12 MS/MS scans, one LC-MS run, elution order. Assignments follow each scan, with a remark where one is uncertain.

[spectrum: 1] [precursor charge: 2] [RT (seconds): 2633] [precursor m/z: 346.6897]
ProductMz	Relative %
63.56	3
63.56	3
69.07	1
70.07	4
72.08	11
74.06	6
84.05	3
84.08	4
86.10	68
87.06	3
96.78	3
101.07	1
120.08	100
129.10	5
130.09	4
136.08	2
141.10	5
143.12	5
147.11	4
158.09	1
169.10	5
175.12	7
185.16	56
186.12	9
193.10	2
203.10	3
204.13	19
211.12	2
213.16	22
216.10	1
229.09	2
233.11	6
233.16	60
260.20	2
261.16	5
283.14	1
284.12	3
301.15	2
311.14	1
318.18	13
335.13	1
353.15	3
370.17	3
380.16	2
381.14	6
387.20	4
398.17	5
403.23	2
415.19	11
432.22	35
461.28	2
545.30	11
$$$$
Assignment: unassigned

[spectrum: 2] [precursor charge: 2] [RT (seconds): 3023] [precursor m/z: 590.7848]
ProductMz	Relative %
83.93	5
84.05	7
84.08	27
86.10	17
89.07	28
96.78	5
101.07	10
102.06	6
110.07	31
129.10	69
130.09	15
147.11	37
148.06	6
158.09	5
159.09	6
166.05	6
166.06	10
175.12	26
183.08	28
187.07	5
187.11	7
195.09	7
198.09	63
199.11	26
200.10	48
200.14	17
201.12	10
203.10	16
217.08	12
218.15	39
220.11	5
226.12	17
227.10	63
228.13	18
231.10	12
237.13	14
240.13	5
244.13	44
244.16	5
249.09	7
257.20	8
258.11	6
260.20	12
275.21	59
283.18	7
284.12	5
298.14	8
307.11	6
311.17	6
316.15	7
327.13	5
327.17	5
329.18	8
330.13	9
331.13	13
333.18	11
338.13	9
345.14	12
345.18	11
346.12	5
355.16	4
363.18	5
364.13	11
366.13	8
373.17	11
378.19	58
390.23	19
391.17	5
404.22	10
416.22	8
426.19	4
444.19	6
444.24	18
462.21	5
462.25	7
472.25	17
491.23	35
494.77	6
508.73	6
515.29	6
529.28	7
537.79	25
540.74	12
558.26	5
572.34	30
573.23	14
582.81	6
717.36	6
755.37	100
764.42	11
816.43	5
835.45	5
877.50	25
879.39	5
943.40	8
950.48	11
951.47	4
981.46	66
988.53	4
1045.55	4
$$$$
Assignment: AQPQ[Deamidated]PGEPAER
Reliability: very low, 30%
Identified fragments:
- y1, 175.12
- y4, 472.25
- y7, 755.37
- y7++, 378.19
- y9, 981.46
- y9++, 491.23
- b2, 200.10
- b4, 426.19
- y1-NH3, 158.09
- b2-NH3, 183.08
- int. Q[Deamidated]PG, 284.12
- int. EPA, 298.14
- int. QPQ[Deamidated], 355.16
- E-H2O immonium, 84.05
- Q immonium, 101.07
- E immonium, 102.06

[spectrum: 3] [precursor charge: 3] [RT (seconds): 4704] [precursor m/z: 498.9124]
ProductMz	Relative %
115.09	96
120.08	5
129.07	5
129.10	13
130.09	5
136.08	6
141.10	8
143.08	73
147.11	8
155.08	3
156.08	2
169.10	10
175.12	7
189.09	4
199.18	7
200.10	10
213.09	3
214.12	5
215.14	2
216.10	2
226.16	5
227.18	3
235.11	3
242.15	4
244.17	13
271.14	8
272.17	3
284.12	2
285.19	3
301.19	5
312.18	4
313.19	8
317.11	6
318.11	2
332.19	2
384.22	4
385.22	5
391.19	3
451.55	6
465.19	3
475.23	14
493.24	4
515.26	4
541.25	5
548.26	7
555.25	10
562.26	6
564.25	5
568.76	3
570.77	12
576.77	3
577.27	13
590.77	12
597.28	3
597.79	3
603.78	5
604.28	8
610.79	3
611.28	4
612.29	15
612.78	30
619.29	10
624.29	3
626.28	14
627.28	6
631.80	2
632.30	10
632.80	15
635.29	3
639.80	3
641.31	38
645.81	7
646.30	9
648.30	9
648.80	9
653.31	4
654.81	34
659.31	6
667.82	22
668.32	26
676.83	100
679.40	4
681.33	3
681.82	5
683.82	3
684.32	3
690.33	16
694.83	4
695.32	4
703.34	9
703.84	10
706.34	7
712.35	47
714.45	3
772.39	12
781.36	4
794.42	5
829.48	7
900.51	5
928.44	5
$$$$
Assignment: AAFREAKSHC[Carbamidomethyl]APK plus a sodium ion in place of a proton (+21.982 Da), site not determined
Reliability: fairly high, 90%
Identified fragments:
- y1, 147.11
- y2, 244.17
- y4, 475.23
- y5, 612.29
- y11++, 676.83
- y11+++, 451.55
- y12++, 712.35
- b2, 143.08
- b5, 597.28
- b6, 668.32
- b10++, 590.77
- b11++, 626.28
- y1-H2O, 129.10
- y1-NH3, 130.09
- y2-H2O, 226.16
- y11-H2O++, 667.82
- y12-H2O++, 703.34
- y12-NH3++, 703.84
- a2, 115.09
- precursor-NH3+++, 493.24
- int. AP-CO, 141.10
- int. AP, 169.10
- F immonium, 120.08

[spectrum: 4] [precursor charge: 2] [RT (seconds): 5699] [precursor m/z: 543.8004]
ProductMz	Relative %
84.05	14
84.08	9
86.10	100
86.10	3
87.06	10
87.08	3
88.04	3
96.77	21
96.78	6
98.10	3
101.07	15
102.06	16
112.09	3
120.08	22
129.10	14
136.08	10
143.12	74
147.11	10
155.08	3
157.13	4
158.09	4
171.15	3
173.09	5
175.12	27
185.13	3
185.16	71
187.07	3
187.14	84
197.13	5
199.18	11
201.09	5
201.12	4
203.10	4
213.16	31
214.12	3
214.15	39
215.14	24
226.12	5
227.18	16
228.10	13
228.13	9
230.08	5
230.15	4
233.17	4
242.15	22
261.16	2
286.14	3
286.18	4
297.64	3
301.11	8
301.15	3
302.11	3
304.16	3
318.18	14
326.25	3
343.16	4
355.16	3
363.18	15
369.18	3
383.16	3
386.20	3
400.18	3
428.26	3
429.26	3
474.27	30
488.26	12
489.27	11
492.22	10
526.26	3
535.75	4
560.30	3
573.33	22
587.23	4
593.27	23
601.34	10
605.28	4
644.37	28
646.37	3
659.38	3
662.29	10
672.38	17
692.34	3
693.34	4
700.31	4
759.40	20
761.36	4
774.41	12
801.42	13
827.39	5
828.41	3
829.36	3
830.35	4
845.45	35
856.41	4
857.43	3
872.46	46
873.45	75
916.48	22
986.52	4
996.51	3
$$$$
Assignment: VLNDAVGIER with an M+1 precursor
Reliability: high, 99%
Modified residues: none; Monoisotopic mass: 1084.5877 Da; Bond coverage: 8 of 9; Order taken from the database: G7-I8
Identified fragments:
- y1, 175.12
- y2, 304.16
- y4, 474.27
- y5, 573.33
- y6, 644.37
- y7, 759.40
- y8, 873.45
- y9, 986.52
- b2, 213.16
- y1-NH3, 158.09
- y8-NH3, 856.41
- a2, 185.16
- int. AVG, 228.13
- int. DAV, 286.14
- int. NDA, 301.11
- int. LND, 343.16
- int. NDAV, 400.18
- E-H2O immonium, 84.05
- L/I immonium, 86.10
- N immonium, 87.06
- D immonium, 88.04
- E immonium, 102.06
- R-NH3 immonium, 112.09
Probable second peptide in the scan: TIAEAINQAR, charge 2, m/z 543.80; its peaks: b2 215.14, b3 286.18, y4 488.26, y5 601.34, y6 672.38, y7 801.42, y8 872.46

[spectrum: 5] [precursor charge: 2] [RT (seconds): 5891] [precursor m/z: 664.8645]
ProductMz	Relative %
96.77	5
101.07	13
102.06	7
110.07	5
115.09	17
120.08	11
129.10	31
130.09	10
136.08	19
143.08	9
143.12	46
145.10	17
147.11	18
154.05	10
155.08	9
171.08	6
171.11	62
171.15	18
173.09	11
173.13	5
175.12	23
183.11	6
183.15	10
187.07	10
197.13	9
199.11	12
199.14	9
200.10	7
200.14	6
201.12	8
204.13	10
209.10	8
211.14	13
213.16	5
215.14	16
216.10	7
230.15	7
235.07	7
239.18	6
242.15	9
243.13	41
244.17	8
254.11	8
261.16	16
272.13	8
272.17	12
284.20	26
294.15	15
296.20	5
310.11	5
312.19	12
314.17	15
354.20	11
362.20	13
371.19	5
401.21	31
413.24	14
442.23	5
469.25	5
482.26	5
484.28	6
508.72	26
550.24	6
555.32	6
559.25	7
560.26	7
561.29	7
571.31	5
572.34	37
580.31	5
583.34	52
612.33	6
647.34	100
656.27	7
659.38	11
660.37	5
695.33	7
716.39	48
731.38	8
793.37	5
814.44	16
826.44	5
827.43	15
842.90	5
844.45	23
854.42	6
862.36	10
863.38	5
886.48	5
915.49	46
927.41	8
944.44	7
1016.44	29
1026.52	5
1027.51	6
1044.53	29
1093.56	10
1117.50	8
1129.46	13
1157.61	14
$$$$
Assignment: AVLEAQGSPLTNK with an M+1 precursor
Reliability: high, 99%
Modified residues: none; Monoisotopic mass: 1326.7143 Da; Bond coverage: 9 of 12; Order taken from the database: A1-V2, G7-S8, P9-L10
Identified fragments:
- y1, 147.11
- y2, 261.16
- y3, 362.20
- y5, 572.34
- y7, 716.39
- y8, 844.45
- y9, 915.49
- y10, 1044.53
- y11, 1157.61
- b2, 171.11
- b3, 284.20
- b4, 413.24
- b5, 484.28
- b6, 612.33
- y1-H2O, 129.10
- y1-NH3, 130.09
- y8-H2O, 826.44
- y8-NH3, 827.43
- y10-H2O, 1026.52
- y10-NH3, 1027.51
- a2, 143.12
- int. PLT, 312.19
- int. LEA, 314.17
- int. LEAQ, 442.23
- Q immonium, 101.07
- E immonium, 102.06

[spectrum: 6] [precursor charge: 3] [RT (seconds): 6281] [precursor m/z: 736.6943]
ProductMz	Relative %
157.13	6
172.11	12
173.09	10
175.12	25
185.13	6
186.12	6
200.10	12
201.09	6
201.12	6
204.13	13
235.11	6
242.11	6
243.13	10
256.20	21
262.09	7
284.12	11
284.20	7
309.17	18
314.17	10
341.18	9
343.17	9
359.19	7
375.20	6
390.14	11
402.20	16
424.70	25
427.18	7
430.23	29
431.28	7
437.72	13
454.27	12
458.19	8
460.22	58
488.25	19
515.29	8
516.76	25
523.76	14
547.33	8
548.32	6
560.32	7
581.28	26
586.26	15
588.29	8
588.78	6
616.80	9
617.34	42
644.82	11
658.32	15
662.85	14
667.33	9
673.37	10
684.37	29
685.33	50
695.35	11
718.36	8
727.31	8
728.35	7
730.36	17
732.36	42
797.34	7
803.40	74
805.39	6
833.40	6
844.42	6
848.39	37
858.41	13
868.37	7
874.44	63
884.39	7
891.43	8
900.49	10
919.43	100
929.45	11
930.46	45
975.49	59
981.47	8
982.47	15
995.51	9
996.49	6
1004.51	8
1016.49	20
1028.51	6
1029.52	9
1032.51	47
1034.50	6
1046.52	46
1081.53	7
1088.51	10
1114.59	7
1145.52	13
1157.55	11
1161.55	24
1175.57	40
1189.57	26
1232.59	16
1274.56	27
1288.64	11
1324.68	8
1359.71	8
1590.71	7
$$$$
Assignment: not identified

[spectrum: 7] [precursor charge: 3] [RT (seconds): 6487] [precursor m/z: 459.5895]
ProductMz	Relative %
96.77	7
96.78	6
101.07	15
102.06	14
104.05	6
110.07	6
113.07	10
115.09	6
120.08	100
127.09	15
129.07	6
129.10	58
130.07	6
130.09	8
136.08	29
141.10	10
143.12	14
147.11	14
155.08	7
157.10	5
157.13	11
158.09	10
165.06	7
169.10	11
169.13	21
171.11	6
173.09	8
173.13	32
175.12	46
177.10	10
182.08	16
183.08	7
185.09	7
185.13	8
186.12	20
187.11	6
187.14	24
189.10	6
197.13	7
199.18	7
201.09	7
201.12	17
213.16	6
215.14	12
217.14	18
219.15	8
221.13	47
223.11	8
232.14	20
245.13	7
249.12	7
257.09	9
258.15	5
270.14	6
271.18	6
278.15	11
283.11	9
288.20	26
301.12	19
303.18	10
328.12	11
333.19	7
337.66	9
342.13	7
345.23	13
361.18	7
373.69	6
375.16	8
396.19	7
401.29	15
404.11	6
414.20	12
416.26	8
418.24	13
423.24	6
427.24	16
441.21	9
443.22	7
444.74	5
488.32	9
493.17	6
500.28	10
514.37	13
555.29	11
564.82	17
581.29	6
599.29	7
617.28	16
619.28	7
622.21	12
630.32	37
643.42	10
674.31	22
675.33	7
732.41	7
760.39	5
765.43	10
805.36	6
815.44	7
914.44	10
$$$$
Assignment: TFSIIK[Carbamidomethyl]PDATAR
Reliability: low, 40%
Also possible: FRMAGGGWLLIR - very low, 15%
Identified fragments for the leading candidate:
- y1, 175.12
- y4, 418.24
- y6, 630.32
- y7, 815.44
- y10++, 564.82
- b2, 249.12
- y1-NH3, 158.09
- a2, 221.13
- F immonium, 120.08

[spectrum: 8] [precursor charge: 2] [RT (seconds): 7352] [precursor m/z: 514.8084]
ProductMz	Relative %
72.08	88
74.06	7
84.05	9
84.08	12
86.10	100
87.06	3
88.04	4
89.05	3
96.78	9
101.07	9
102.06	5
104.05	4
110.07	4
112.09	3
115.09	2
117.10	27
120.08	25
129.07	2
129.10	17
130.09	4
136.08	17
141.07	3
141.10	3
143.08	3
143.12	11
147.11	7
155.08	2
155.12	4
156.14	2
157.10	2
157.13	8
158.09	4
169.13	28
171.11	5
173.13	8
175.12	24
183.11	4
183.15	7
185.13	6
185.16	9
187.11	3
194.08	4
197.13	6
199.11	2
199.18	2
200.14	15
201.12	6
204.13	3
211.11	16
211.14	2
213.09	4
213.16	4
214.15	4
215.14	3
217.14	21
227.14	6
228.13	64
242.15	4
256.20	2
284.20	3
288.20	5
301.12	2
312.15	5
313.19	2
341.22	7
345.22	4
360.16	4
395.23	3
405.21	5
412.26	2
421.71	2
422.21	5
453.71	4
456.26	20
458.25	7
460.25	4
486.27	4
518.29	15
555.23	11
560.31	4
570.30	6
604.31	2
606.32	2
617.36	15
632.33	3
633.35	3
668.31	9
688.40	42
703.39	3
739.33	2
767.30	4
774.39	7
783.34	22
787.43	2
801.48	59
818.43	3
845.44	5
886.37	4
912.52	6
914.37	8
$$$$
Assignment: [Carbamidomethyl]-VALIGENKK
Reliability: medium, 70%
Identified fragments:
- y1, 147.11
- y4, 518.29
- y6, 688.40
- y7, 801.48
- b1, 157.10
- b2, 228.13
- b3, 341.22
- y1-NH3, 130.09
- a1, 129.10
- a2, 200.14
- int. IG-CO, 143.12
- int. AL-CO, 157.13
- int. IG, 171.11
- int. AL, 185.13
- int. LIG, 284.20
- int. GEN, 301.12
- V immonium, 72.08
- E-H2O immonium, 84.05
- K-NH3 immonium, 84.08
- L/I immonium, 86.10
- N immonium, 87.06
- E immonium, 102.06

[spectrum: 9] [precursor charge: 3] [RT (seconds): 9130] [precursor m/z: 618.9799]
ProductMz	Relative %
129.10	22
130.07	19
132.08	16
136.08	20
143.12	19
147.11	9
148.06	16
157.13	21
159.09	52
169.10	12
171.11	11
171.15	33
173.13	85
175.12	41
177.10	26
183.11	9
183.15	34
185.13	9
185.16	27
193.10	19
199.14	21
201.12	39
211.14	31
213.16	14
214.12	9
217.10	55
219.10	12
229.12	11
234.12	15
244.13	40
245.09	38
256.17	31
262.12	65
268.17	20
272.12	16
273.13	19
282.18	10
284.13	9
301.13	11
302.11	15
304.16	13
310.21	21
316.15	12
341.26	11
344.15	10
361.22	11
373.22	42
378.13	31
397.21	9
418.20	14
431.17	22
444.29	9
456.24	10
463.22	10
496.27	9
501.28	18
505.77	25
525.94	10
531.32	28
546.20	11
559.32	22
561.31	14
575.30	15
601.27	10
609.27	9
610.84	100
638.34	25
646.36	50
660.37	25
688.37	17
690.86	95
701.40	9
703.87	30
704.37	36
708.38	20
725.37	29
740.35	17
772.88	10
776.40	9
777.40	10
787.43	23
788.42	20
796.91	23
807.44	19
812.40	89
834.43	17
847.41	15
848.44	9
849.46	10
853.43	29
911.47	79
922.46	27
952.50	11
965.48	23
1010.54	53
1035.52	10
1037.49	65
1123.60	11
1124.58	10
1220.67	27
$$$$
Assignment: FNWDAPLVVSSHQPTR with an M+1 precursor
Reliability: high, 99%
Modified residues: none; Monoisotopic mass: 1852.9220 Da; Bond coverage: 12 of 15; Order taken from the database: F1-N2, P6-L7, P14-T15
Identified fragments:
- y1, 175.12
- y3, 373.22
- y4, 501.28
- y5, 638.34
- y6, 725.37
- y7, 812.40
- y8, 911.47
- y8++, 456.24
- y9, 1010.54
- y9++, 505.77
- y11, 1220.67
- y11++, 610.84
- y12++, 646.36
- y13++, 703.87
- y14++, 796.91
- b2, 262.12
- b2-NH3, 245.09
- b3-NH3, 431.17
- b4-NH3, 546.20
- a2, 234.12
- int. APL, 282.18
- int. DAP, 284.13
- int. PLV, 310.21
- int. DAPL, 397.21
- W immonium, 159.09
- y13++ M+1, 704.37

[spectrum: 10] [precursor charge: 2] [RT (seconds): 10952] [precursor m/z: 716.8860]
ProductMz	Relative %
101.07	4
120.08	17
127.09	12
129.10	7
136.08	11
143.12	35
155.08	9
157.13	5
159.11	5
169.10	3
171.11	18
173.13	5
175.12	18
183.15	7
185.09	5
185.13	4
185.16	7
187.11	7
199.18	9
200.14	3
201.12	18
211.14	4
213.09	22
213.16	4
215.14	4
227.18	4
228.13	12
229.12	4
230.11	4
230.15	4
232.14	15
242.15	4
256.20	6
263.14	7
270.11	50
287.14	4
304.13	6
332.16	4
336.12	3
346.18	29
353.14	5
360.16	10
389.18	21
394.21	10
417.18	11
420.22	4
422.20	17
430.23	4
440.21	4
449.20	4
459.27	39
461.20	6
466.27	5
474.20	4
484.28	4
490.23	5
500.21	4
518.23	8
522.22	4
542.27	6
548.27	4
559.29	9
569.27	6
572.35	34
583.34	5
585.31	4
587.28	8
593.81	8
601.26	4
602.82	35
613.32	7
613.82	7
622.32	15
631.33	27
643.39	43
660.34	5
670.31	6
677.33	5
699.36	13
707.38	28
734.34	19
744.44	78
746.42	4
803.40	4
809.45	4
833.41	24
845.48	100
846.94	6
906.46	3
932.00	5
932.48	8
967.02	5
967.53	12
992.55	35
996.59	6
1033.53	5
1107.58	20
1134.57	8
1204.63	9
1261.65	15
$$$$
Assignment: GLGPDFTTALLNGR with an M+1 precursor
Reliability: high, 99%
Modified residues: none; Monoisotopic mass: 1430.7518 Da; Bond coverage: 12 of 13; Order taken from the database: G1-L2
Identified fragments:
- y1, 175.12
- y2, 232.14
- y3, 346.18
- y4, 459.27
- y5, 572.35
- y6, 643.39
- y7, 744.44
- y8, 845.48
- y9, 992.55
- y10, 1107.58
- y11, 1204.63
- y11++, 602.82
- y12, 1261.65
- y12++, 631.33
- b2, 171.11
- b3, 228.13
- b5, 440.21
- b6, 587.28
- y11-H2O++, 593.81
- y12-H2O++, 622.32
- b5-H2O, 422.20
- b7-H2O, 670.31
- a2, 143.12
- a3, 200.14
- a6, 559.29
- precursor-H2O++, 707.38
- int. GP-CO, 127.09
- int. GP, 155.08
- int. AL-CO, 157.13
- int. PD-CO, 185.09
- int. AL, 185.13
- int. LL-CO, 199.18
- int. PD, 213.09
- int. LL, 227.18
- int. GPD, 270.11
- int. PDF, 360.16
- int. GPDF, 417.18
- int. PDFT, 461.20
- F immonium, 120.08

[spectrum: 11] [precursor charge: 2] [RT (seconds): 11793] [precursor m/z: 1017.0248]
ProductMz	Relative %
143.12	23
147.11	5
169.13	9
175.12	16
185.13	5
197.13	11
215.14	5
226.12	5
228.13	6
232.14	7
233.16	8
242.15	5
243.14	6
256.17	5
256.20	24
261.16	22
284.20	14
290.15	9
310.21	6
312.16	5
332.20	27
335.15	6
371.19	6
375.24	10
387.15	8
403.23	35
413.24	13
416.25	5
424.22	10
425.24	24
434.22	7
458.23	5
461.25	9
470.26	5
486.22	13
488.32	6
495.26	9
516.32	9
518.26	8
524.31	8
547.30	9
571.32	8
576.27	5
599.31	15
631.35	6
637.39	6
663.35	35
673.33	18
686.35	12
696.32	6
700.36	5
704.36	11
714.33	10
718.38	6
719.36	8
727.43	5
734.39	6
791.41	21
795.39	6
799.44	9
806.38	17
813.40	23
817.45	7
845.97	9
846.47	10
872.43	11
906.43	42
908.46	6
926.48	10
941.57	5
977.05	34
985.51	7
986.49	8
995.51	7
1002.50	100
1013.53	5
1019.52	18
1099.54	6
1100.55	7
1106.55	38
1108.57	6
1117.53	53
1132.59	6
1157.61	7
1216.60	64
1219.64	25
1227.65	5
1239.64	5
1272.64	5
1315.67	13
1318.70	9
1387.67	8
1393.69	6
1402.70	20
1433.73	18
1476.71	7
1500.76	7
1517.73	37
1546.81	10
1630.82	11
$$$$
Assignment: IAGIDEEIMKTALAQ[Deamidated]ASGGR with an M+1 precursor
Reliability: very low, 30%
Identified fragments:
- y1, 175.12
- y2, 232.14
- y6, 576.27
- y14, 1433.73
- b2, 185.13
- b3, 242.15
- b5, 470.26
- b6, 599.31
- b10, 1100.55
- b12, 1272.64
- b17++, 872.43
- y10-NH3++, 458.23

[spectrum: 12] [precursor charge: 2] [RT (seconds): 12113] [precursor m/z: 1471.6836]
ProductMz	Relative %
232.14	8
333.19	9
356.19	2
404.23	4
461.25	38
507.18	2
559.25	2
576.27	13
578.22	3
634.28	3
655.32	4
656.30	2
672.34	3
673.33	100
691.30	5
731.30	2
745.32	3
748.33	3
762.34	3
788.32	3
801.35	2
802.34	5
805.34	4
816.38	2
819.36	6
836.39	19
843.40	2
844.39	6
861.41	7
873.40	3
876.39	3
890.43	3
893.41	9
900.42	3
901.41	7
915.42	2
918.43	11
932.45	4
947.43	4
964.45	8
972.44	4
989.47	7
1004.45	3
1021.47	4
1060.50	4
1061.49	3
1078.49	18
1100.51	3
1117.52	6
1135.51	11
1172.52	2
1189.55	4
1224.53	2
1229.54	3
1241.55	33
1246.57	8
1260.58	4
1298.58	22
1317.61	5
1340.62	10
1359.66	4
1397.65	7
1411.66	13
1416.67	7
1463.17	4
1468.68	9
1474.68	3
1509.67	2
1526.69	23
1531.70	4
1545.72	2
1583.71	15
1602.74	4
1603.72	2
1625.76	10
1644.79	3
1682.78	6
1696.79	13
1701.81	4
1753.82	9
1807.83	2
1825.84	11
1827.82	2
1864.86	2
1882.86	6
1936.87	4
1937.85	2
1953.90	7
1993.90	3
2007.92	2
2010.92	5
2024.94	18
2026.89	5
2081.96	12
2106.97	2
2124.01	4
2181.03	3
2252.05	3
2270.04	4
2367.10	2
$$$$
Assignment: AIC[Carbamidomethyl]VSC[Carbamidomethyl]AVAADLAYHGDEDEEKAAAKR + a sodium ion in place of a proton (+21.982 Da) (site open)
Reliability: very low, 35%
Identified fragments:
- y12, 1340.62
- y18, 2010.92
- y19, 2081.96
- y20, 2181.03
- y21, 2252.05
- b6, 691.30
- b7, 762.34
- b8, 861.41
- b9, 932.45
- b15, 1602.74
- y16-NH3, 1807.83
- y18-NH3, 1993.90
- y21-H2O++, 1117.52
- y23-NH3++, 1241.55
- b8-H2O, 843.40
- b11-H2O, 1100.51
- precursor-NH3++, 1463.17

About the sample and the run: Digestion: trypsin. Fragmentation: HCD; instrument: Q Exactive.